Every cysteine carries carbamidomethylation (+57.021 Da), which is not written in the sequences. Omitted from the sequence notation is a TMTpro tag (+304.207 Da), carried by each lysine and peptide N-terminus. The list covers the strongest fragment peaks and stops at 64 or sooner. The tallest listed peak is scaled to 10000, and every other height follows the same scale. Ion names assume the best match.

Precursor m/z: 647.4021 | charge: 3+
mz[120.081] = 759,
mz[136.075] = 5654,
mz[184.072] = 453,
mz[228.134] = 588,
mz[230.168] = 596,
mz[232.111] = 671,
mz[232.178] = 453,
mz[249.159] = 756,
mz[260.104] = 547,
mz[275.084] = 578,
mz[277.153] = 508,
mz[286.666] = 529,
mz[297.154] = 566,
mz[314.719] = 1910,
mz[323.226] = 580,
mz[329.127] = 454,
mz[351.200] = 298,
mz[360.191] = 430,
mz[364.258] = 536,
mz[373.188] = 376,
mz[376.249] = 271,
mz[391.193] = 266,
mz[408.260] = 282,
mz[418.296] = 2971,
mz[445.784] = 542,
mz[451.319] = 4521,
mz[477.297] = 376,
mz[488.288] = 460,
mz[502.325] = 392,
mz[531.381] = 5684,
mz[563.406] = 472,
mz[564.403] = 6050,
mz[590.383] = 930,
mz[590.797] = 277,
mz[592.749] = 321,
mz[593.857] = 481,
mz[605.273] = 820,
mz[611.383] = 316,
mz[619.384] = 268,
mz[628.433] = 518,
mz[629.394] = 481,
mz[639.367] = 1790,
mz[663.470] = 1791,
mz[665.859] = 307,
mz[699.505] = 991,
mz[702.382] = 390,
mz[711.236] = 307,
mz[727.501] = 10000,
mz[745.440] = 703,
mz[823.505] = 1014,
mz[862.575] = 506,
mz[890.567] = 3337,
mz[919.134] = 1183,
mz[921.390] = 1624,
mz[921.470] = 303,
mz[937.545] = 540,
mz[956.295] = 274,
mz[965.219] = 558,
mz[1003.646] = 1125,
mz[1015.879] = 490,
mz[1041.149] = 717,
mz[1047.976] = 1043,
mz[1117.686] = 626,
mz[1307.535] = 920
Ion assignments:
- 136.075: imm Y
- 228.134: LN internal
- 232.111: CV-CO internal
- 249.159: YL-CO internal
- 260.104: CV internal
- 277.153: YL internal
- 360.191: PVY internal
- 373.188: CVL internal
- 391.193: YLN internal
- 418.296: b1
- 451.319: y1
- 531.381: b2
- 564.403: y2
- 628.433: b3
- 663.470: y3
- 699.505: a4
- 727.501: b4
- 823.505: y4
- 862.575: a5
- 890.567: b5
- 937.545: y5
- 1003.646: b6
- 1117.686: b7
Sequences that fit: {"LLPVYLNCVLK": "99%"}
Mass error: +1.0 ppm
Share of listed intensity explained: 66%
Backbone bonds with an ion: 10 of 10
Observed mass: 1939.184 Da
Residues whose order the peaks leave open: none

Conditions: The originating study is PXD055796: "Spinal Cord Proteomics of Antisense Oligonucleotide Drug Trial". The sample under study is from Homo sapiens. Experimental condition: run type: fraction series; material: spinal cord tissue; extract: high-pH reversed-phase peptide fraction; fraction: 58. The protease here was trypsin. Spectra were acquired by HCD fragmentation; the instrument was Orbitrap Astral.